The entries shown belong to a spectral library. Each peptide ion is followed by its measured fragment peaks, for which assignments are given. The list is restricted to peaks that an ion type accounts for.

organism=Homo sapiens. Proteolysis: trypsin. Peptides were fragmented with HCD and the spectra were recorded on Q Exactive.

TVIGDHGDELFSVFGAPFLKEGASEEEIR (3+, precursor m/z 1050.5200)
(120.081,421) immonium F
(173.128,350) a2
(175.119,144) y1
(201.123,366) b2
(217.133,126) internal-PF-CO
(245.128,237) internal-PF
(288.203,309) y2
(358.212,167) internal-PFL
(574.282,141) y10²⁺
(623.313,160) b6
(627.292,226) b12-H2O²⁺
(752.884,999) y13²⁺
(762.362,159) y6
(788.401,148) y14²⁺
(795.362,126) b8
(816.913,162) y15²⁺
(890.421,752) y8
(924.403,154) b9
(946.117,178) y26³⁺
(983.812,420) y27³⁺
(1019.462,796) y9
(1037.487,260) b10
(1044.513,160) parent-H2O³⁺
(1147.557,599) y10
(1184.556,239) b11
(1253.578,241) b12-H2O
(1260.640,229) y11
(1264.120,255) y23²⁺
(1271.588,198) b12
(1332.649,137) y24²⁺
(1352.647,186) b13-H2O
(1370.658,217) b13
(1418.672,166) y26²⁺
(1504.762,912) y13
(1632.821,194) y15
(1645.784,424) b16
Match probability: 99%